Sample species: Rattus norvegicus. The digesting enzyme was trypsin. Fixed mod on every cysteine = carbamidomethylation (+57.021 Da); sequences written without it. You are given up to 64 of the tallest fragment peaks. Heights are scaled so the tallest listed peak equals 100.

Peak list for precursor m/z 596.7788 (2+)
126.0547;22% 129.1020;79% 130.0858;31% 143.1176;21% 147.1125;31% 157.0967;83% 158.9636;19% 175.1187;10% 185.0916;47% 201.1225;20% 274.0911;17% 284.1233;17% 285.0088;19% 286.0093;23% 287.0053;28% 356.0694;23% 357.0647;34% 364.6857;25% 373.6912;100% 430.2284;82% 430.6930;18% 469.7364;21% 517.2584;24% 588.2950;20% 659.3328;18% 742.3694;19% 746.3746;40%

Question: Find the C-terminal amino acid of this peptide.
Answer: K = lysine.

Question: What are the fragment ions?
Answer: 147.1125 y1, 430.2284 y4, 517.2584 y5, 588.2950 y6, 659.3328 y7, 185.0916 b2, 129.1020 y1-H2O, 130.0858 y1-NH3, 742.3694 y8-CH4SO, 157.0967 a2, 284.1233 internal PGE

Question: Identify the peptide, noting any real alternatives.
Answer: {"SPTTM[Oxidation]AASPGEK": 0.99}

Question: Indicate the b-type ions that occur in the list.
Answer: b2.

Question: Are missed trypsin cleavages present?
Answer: Missed sites: 0.

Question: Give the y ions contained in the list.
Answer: y1, y4, y5, y6 and y7.

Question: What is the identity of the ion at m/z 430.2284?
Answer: That's y4 at m/z 430.2284, in other words the last 4 residues (PGEK), charge 1+.